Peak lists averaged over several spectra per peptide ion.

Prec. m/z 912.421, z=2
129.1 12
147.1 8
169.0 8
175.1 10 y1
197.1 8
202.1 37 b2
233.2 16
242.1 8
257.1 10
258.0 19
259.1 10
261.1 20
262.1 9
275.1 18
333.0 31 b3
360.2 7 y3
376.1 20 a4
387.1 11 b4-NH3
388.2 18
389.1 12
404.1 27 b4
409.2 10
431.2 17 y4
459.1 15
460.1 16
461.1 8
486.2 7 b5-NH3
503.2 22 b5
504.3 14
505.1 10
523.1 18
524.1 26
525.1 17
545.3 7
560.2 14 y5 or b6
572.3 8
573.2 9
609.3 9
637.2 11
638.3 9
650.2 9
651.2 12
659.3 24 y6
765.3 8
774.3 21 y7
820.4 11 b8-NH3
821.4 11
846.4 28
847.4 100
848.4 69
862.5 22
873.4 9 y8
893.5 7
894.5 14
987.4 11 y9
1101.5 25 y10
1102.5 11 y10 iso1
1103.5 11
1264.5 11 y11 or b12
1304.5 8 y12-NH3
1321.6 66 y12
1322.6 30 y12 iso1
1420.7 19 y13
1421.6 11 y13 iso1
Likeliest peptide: SNMAVGYNNVDVEAANR - 0.99
PTMs: none
Chemical formula: C74H118N24O28S
Share of listed intensity explained: 41%
Bonds covered: 12 of 16
Order taken from the database: S1-N2, G6-Y7, V12-E13, A15-N16

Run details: The sample was obtained from Zea mays. MS/MS fragmentation: HCD. Fragment masses are of low resolution, good to about 0.5 m/z.